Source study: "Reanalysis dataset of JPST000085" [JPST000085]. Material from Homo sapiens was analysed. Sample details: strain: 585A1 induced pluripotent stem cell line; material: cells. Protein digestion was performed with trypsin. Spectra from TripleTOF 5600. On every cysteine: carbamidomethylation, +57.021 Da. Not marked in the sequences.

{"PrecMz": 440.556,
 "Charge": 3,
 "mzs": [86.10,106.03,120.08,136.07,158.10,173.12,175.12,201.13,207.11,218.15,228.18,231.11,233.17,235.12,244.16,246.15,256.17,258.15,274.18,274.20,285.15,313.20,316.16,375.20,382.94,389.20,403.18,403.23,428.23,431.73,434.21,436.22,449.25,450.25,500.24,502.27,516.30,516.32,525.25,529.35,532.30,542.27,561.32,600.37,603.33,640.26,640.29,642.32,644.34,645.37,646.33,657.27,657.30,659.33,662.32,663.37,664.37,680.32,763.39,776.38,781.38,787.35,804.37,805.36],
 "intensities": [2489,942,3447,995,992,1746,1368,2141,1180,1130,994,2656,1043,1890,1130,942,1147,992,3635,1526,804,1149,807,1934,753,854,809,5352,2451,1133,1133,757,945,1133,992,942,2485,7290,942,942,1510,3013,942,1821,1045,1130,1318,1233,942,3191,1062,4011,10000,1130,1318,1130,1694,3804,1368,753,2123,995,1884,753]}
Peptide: RVGDNDFLEVR, probability 90%
Monoisotopic mass: 1318.6630 Da | Explained intensity: 37% | Bonds covered: 7 of 10 | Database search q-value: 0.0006 | Protein match: GTP-binding protein 1 (GTPBP1, O00178) | Organism: Homo sapiens
Explained peaks: 175.12 is y1; 403.23 is y3; 516.32 is y4; 313.20 is b3; 428.23 is b4; 542.27 is b5; 657.30 is b6; 804.37 is b7; 525.25 is b5-NH3; 787.35 is b7-NH3; 228.18 is a2; 776.38 is a7; 86.10 is Imm-L/I; 120.08 is Imm-F